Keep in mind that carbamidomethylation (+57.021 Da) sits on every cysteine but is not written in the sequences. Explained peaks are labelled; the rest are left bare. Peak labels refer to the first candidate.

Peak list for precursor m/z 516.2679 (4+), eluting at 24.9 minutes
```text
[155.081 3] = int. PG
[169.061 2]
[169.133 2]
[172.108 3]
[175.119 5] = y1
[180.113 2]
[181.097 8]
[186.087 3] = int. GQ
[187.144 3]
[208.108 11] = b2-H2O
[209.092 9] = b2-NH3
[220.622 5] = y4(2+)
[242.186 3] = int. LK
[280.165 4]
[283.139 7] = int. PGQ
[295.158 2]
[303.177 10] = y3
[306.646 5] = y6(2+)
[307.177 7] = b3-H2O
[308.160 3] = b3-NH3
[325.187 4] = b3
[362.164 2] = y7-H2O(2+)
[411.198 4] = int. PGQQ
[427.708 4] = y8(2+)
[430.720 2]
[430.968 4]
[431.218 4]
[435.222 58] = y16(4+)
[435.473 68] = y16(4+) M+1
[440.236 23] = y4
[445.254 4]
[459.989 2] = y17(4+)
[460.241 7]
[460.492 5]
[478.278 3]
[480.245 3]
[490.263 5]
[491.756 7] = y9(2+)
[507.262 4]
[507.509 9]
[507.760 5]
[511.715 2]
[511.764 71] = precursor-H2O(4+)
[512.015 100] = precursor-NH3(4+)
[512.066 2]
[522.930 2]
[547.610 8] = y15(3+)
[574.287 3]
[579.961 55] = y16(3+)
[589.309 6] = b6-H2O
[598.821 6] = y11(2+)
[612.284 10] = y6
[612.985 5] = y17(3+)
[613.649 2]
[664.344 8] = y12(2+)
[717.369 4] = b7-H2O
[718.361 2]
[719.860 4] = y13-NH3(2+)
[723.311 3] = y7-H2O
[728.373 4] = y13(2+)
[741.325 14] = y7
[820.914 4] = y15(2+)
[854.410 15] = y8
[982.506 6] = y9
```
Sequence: QPVPGQQMTLKIEGDHGAR (confident)
Modified residues: none
Molecular formula: C87H144N28O28S
Precursor error: -0.0 ppm
Share of listed intensity explained: 86%
Backbone bonds with an ion: 13 of 18
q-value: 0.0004
Observed mass: 2061.042 Da
Residues the ladder does not order: Q1-P2, G5-Q6, T9-L10, G14-D15, G17-A18

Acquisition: The sample: material: plasma. The proteins underwent trypsin digestion. Fragmentation type: HCD.